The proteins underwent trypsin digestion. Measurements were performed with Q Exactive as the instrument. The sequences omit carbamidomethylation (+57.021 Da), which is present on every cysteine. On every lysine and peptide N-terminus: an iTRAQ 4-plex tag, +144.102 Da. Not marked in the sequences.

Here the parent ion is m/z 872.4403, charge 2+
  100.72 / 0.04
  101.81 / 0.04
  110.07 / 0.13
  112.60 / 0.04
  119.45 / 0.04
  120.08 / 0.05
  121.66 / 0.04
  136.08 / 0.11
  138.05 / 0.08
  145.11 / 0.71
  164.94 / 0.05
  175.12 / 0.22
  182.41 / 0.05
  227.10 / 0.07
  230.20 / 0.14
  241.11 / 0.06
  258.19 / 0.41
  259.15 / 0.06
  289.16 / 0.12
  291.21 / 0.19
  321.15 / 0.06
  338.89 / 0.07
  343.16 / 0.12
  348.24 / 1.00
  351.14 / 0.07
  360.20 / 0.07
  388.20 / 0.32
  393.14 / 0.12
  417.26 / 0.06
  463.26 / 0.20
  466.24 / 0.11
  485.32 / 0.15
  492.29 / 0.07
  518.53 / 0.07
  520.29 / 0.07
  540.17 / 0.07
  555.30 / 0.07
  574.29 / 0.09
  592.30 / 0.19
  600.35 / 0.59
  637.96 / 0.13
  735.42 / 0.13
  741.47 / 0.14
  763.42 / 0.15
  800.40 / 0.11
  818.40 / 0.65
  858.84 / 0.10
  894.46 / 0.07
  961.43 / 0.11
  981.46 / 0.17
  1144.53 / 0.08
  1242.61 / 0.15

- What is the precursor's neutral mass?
  Take the m/z, subtract 1.00728, multiply what remains by 2, and you get 1742.866 Da.

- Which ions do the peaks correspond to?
  imm Y = 136.08; intact tag = 145.11; int(PE) = 227.10; a(1) = 230.20; b(1) = 258.19; y(1) = 291.21; int(IND) = 343.16; y(2) = 348.24; int(NDY) = 393.14; y(3) = 463.26; b(3) = 485.32; y(4)-H2O = 574.29; y(4) = 592.30; b(4) = 600.35; a(5) = 735.42; b(5) = 763.42; y(6)-H2O = 800.40; y(6) = 818.40; y(7) = 981.46; y(8) = 1144.53

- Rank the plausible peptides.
  IINDYYPEEDGK (confident)

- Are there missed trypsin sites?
  Missed sites: 0.

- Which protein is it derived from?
  Eukaryotic translation initiation factor 3 subunit B (Eif3b, Q8JZQ9), residues 206 to 217.

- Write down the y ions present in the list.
  y1, y2, y3, y4, y6, y7 and y8.

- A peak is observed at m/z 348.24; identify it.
  m/z 348.24: y(2), the last 2 residues (GK), charge 1+.